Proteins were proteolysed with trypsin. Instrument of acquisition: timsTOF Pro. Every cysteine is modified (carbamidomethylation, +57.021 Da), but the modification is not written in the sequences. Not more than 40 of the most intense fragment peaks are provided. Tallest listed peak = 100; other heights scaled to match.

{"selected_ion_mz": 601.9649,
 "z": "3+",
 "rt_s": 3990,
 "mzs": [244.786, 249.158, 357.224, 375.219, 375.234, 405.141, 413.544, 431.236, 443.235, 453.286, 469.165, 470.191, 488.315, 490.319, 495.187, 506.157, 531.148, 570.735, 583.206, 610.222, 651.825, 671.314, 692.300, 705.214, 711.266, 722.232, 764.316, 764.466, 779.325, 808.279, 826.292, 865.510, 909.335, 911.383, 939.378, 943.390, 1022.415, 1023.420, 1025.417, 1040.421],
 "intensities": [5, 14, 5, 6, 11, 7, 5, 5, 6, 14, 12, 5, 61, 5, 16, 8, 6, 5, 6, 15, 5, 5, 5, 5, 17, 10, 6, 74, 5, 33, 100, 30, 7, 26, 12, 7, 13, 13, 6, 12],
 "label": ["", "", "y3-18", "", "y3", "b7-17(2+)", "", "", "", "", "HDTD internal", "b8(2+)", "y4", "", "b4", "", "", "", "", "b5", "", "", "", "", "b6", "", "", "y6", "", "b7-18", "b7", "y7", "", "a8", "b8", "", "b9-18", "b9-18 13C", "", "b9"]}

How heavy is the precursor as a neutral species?
Result 1802.873 Da; calc: (m/z − 1.00728) × 3.

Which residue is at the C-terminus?
It is arginine (R).

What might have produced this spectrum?
NENHDTDITYLILSR, 0.99

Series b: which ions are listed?
b4, b5, b6, b7, b8 and b9.

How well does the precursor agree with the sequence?
Error in ppm: -3.9 (calculated m/z 601.9672).

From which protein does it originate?
Uncharacterized protein (LOC116042790, A0A8C9WZR1, Sander lucioperca), residues 478 to 492; it is shared, with other genes numbering 2.